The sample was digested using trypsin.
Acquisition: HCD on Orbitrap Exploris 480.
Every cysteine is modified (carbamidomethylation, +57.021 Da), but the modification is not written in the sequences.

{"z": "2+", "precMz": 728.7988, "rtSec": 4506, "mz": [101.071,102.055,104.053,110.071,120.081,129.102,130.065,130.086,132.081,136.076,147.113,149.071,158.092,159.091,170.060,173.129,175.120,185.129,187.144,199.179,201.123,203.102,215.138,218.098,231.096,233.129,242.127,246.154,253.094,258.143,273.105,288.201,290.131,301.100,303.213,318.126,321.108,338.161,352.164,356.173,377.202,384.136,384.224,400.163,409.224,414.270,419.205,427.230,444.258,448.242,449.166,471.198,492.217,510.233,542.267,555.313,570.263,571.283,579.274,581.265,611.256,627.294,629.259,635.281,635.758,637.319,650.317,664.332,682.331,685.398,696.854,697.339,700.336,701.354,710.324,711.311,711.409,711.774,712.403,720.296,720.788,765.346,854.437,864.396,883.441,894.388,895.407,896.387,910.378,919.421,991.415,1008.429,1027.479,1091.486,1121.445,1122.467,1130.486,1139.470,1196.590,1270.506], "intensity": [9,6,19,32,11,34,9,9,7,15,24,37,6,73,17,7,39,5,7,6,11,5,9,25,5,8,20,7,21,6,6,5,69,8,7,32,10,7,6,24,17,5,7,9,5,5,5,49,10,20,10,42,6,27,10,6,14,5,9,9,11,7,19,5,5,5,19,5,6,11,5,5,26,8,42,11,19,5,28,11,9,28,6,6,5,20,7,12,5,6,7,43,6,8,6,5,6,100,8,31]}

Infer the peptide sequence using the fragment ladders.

The precursor at m/z 728.7988 with charge 2+ has a neutral mass of 1455.583 Da.

y ladder (C-terminus first), start = water + proton (19.018):
y1 147.113: +128.095 = K
y3 377.202: +230.089 = possibly E + T, or M + V
y4 448.242: +71.040 = A
y5 579.274: +131.032 = M
y6 650.317: +71.043 = A
y7 765.346: +115.029 = D
y8 894.388: +129.042 = E
y9 1008.429: +114.041 = N
y10 1139.470: +131.041 = M
y11 1270.506: +131.036 = M
Mass difference, last y ion to MH+: 186.08 = W

b series, read from the N-terminus, beginning at a proton (1.007):
b2 318.126: +317.119 = possibly M + W
b3 449.166: +131.040 = M

Putting the steps together: WMMNEDAMA[gap 230.089]K. This is not a full sequence.

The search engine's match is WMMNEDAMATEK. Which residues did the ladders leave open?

230.089 Da is TE, whose residues add up to 230.090.
Whole peptide: calculated 1455.583 Da, measured 1455.583.

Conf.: 99%
Marked peaks: immonium E at 102.055; immonium M at 104.053; y1-H2O at 129.102; y1-NH3 at 130.086; y1 at 147.113; immonium W at 159.091; y2-H2O at 258.143; a2 at 290.131; b2 at 318.126; y3 at 377.202; y4 at 448.242; b3 at 449.166; y5 at 579.274; y11^2 at 635.758; y6 at 650.317; y7 at 765.346; y8 at 894.388; y9 at 1008.429; y10-H2O at 1121.445; y10 at 1139.470; y11 at 1270.506